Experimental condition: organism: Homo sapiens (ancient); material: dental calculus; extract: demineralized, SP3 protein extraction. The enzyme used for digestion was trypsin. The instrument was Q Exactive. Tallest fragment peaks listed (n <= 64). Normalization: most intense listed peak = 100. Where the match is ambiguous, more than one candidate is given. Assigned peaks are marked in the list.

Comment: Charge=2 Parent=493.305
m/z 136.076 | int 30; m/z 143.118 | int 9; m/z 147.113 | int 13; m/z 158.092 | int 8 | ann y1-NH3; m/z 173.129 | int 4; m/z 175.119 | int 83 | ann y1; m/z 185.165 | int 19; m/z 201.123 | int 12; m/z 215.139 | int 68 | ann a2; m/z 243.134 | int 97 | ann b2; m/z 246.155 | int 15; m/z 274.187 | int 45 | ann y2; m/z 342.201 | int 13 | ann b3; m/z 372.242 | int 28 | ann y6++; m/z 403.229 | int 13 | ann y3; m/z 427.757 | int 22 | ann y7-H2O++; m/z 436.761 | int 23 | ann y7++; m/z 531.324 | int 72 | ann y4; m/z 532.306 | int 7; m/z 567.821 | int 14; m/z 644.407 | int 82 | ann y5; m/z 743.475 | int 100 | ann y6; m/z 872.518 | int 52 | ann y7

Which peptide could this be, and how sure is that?
IQ(+0.98)VIKEVR (near certain)

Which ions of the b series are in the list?
b2 and b3.

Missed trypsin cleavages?
No cut occurred after K5, so the count is 1.

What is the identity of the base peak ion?
m/z 743.475: y6, the last 6 residues (VIKEVR), charge 1+.